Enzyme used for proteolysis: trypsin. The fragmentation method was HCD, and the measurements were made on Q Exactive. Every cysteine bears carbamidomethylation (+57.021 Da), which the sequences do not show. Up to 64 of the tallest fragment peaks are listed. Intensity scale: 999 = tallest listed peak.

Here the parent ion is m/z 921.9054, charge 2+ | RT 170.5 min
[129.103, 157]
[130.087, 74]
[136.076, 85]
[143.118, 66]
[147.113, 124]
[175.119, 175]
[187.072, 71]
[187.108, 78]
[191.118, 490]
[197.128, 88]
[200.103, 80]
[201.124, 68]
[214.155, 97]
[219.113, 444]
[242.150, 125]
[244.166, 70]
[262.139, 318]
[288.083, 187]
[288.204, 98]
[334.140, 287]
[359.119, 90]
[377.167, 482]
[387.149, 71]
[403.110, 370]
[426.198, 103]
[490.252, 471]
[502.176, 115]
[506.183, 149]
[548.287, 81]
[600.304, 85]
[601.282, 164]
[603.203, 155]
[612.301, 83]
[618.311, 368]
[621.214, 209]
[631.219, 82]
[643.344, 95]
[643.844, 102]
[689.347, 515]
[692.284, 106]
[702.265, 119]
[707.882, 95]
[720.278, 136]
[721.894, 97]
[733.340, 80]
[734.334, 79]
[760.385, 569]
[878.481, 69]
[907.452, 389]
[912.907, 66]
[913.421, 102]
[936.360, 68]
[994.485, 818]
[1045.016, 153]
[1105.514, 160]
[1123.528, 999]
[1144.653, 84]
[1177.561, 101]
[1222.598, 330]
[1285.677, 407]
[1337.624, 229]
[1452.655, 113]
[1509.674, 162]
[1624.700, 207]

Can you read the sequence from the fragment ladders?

For the precursor at m/z 921.9054 in charge state 2+, the neutral mass is 1841.796 Da.

From a start of water plus a proton (19.018), the y ions read from the C-terminal end:
y1 147.113: +128.095 = K
y2 262.139: +115.026 = D
y3 377.167: +115.028 = D
y4 490.252: +113.085 = L/I
y5 618.311: +128.059 = Q
y6 689.347: +71.036 = A
y7 760.385: +71.038 = A
y8 907.452: +147.067 = F
y9 994.485: +87.033 = S
y10 1123.528: +129.043 = E
y11 1222.598: +99.070 = V
y12 1337.624: +115.026 = D
y13 1452.655: +115.031 = D
y14 1509.674: +57.019 = G
y15 1624.700: +115.026 = D
Whole peptide (MH+) minus the last y ion: 218.10 = a gap consistent with A + F

Series: b; read from: N-terminus; start: a proton (1.007):
b2 219.113: +218.106 = a gap consistent with A + F
b3 334.140: +115.027 = D
b 621.214: +287.074 = an open gap
b 720.278: +99.064 = V
b 936.360: +216.082 = a gap consistent with D + T, or E + S

Sequence with mass gaps: <218.106>DGDDVESFAAQLDDK. L stands for leucine or isoleucine, which have the same mass.

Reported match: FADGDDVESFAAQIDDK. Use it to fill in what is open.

FA accounts for the 218.106 gap (calc. 218.106).
Calculated mass 1841.796 Da; observed 1841.796 Da.

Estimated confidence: firm
Peak identities: y1-H2O = 129.10, y1-NH3 = 130.09, y1 = 147.11, int AD = 187.07, a2 = 191.12, int AQ = 200.10, int QI-CO = 214.16, b2 = 219.11, int QI = 242.15, y2 = 262.14, int DGD = 288.08, b3 = 334.14, int ADGD = 359.12, y3 = 377.17, int GDDV = 387.15, int DGDD = 403.11, y4 = 490.25, y5-H2O = 600.30, y5-NH3 = 601.28, b6-H2O = 603.20, y5 = 618.31, b6 = 621.21, y6 = 689.35, b7 = 720.28, y7 = 760.39, y8 = 907.45, prec-H2O++ = 912.91, b9 = 936.36, y9 = 994.49, y10-H2O = 1105.51, y10 = 1123.53, y11 = 1222.60, y12 = 1337.62, y13 = 1452.66, y14 = 1509.67, y15 = 1624.70